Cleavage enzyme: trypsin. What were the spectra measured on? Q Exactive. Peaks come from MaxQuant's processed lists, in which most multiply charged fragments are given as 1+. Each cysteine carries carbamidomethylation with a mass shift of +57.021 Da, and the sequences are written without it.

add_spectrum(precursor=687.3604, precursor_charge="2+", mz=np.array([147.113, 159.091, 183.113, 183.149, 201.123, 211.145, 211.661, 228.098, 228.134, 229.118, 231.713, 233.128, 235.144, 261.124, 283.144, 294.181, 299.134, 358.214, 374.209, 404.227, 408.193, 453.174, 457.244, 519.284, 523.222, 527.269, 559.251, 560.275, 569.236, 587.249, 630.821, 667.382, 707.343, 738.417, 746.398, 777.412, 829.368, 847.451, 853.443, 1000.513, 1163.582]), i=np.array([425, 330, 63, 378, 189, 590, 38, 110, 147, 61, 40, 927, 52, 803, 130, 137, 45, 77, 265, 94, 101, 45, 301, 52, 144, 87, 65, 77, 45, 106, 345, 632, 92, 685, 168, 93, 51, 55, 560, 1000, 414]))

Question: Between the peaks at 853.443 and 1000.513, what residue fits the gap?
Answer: It works out to 147.070, which fits phenylalanine (F) (residue mass 147.068).

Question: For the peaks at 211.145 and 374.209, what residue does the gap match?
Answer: The spacing comes out at 163.064. That corresponds to tyrosine (Y), residue mass 163.063.

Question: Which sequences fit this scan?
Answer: IPYFN(deam)APIYFK (prob. 0.99)

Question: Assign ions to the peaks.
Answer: 147.113 -> y1, 294.181 -> y2, 457.244 -> y3, 667.382 -> y5, 738.417 -> y6, 853.443 -> y7, 1000.513 -> y8, 1163.582 -> y9, 630.821 -> y10^2, 211.145 -> b2, 374.209 -> b3, 707.343 -> b6, 183.149 -> a2, 233.128 -> internal PY-CO, 261.124 -> internal PY, 408.193 -> internal PYF, 523.222 -> internal PYFN(deam)

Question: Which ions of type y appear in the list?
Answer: y1, y2, y3, y5, y6, y7, y8, y9 and y10.

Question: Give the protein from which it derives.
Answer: Probable H/ACA ribonucleoprotein complex subunit 1-like protein (garr-1, Q9TYK1), residues 83 to 93.

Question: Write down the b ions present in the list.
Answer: b2, b3 and b6.